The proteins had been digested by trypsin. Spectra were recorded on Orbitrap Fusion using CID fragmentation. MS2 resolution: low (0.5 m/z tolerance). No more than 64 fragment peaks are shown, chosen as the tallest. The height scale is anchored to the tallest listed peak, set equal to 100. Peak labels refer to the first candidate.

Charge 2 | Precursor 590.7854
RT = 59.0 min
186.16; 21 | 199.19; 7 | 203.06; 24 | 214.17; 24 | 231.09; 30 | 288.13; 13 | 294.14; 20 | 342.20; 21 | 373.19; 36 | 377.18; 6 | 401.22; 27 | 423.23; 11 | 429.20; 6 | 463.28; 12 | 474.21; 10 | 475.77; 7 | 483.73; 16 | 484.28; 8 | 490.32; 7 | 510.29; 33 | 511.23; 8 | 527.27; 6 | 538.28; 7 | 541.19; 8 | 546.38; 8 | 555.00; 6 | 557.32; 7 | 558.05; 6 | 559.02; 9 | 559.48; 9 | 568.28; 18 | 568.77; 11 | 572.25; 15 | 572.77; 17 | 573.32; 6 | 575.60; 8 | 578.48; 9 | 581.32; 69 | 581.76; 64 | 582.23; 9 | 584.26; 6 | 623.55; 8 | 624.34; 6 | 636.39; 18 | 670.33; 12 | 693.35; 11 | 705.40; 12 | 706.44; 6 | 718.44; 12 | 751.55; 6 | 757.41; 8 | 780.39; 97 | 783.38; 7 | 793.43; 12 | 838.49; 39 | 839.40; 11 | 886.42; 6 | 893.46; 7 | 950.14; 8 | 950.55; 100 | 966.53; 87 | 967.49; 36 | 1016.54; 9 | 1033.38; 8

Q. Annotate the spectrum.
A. y5 463.28 | y7 693.35 | y8 780.39 | y9 893.46 | y10 950.55 | y10++ 475.77 | y11++ 541.19 | b2 231.09 | b3 288.13 | b4 401.22 | b7 718.44 | b8-H2O 757.41 | b11-H2O 1016.54 | a2 203.06 | precursor-H2O++ 581.32

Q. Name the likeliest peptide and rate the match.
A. VMGISTEGMGAK 0.99